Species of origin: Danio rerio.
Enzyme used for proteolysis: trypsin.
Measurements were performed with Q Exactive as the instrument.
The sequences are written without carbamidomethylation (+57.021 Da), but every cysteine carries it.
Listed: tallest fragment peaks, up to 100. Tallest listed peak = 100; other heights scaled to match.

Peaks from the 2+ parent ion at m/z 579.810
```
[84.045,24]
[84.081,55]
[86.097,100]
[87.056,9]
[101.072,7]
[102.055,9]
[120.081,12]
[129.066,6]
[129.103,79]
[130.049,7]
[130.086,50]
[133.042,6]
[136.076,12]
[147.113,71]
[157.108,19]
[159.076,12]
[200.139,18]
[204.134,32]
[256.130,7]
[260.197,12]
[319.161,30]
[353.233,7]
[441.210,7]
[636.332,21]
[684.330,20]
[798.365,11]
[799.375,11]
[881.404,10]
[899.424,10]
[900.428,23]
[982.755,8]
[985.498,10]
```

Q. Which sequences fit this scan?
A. RPVESDNTLK
P(correct): 99%

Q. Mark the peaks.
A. y1 +K at 147.113, y2 +L at 260.197, b3 +RPV at 353.233, b6 +ESD at 684.330, b7 +N at 798.365, b8 +T at 899.424, y1-H2O at 129.103, y1-NH3 at 130.086, b8-H2O at 881.404, b8-H2O++ at 441.210, Imm-E-H2O at 84.045, Imm-K-NH3 at 84.081, Imm-L/I at 86.097, Imm-N at 87.056, Imm-E at 102.055, b7 isotope at 799.375